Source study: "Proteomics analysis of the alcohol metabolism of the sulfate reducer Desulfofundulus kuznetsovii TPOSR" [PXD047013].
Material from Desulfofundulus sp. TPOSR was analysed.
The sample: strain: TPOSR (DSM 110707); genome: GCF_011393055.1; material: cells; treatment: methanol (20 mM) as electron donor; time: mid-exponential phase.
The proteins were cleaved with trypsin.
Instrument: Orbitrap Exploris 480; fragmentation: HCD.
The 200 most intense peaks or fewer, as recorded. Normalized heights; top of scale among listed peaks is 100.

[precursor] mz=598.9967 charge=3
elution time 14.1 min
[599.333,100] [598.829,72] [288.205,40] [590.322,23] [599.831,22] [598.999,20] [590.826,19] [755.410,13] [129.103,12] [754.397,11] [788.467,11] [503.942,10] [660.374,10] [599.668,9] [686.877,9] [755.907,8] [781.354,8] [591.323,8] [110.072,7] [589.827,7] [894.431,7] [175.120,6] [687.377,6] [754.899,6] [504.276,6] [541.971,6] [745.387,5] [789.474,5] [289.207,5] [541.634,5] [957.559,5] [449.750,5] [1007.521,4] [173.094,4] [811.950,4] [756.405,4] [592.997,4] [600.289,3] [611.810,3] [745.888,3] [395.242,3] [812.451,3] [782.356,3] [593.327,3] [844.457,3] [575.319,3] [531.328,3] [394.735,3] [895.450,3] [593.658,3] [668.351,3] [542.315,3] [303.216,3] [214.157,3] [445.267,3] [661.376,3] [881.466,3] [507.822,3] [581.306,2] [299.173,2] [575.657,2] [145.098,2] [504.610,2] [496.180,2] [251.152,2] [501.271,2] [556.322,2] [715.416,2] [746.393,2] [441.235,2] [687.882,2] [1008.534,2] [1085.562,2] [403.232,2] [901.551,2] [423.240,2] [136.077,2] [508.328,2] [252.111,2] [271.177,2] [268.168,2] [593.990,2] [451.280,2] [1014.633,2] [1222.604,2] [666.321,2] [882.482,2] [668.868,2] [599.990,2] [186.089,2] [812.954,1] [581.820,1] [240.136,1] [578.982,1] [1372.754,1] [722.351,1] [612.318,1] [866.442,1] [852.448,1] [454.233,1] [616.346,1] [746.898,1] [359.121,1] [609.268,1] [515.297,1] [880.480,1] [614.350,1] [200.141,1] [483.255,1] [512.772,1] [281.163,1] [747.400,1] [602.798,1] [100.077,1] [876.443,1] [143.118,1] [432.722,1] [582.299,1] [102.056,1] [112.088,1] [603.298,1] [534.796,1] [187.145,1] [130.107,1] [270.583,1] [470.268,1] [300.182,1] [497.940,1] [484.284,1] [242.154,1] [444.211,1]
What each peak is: immonium E 102.056, immonium H 110.072, immonium R-NH3 112.088, a2 145.098, b2 173.094, y1 175.120, internal LH 251.152, internal HN 252.111, b3-H2O 268.168, y2-NH3 271.177, y2 288.205, y2 M+1 289.207, internal NED 359.121, y6^2+ 394.735, a4 395.242, y3 403.232, b4 423.240, y7^2+ 451.280, internal HNED 496.180, internal KEKD 501.271, y12^3+ 503.942, y12^3+ M+1 504.276, y12^3+ M+2 504.610, y8^2+ 507.822, y8^2+ M+1 508.328, y4 531.328, y13^3+ 541.634, y13^3+ M+1 541.971, y14^3+ 575.319, y14^3+ M+1 575.657, precursor-H2O^3+ 592.997, precursor-H2O^3+ M+1 593.327, precursor-H2O^3+ M+2 593.658, precursor-H2O^3+ M+3 593.990, precursor^3+ 598.999, y5 660.374, y5 M+1 661.376, b6 666.321, y11^2+ 686.877, y11^2+ M+1 687.377, y11^2+ M+2 687.882, b13-H2O^2+ 745.387, b13-H2O^2+ M+1 745.888, b13-H2O^2+ M+2 746.393, b13-H2O^2+ M+3 746.898, b13^2+ 754.397, b13^2+ M+1 754.899, y12^2+ 755.410, y12^2+ M+1 755.907, y12^2+ M+2 756.405, b7 781.354, b7 M+1 782.356, y6 788.467, y6 M+1 789.474, y13^2+ 811.950, y13^2+ M+1 812.451, y13^2+ M+2 812.954, a8 866.442, b8 894.431, y7 901.551, b9 1007.521, y8 1014.633, y11 1372.754
Best candidate: ATLHNEDIIKEKDIR
Certainty: very high
Close rivals: none close
Mods: none; Chemical formula: C77H131N23O26; Calculated mass: 1793.9636 Da; Cleavages seen: 13 of 14